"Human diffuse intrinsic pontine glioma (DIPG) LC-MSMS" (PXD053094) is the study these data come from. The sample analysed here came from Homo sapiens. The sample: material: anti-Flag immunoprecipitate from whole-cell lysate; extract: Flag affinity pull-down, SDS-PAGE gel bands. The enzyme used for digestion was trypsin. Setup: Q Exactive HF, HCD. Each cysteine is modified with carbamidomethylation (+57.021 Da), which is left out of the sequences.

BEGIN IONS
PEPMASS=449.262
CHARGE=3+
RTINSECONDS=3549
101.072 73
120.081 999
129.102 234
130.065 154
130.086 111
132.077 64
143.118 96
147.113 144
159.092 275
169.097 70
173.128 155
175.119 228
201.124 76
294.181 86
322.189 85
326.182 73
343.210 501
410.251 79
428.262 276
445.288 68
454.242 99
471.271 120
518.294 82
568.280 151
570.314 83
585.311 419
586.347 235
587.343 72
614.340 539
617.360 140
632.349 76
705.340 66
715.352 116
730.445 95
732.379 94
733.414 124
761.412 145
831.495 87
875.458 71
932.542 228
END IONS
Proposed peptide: VNTVTTLVENKK
Estimated confidence: 90%
Calculated mass: 1344.7613 Da; Intensity explained: 16%; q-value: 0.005; Protein: Large ribosomal subunit protein eL8 (RPL7A, P62424); Species: Homo sapiens; Precursor neutral mass: 1344.764 Da
Explained peaks: 129.102: y1-H2O, 130.086: y1-NH3, 147.113: y1, 518.294: y4, 617.360: y5, 730.445: y6, 831.495: y7, 932.542: y8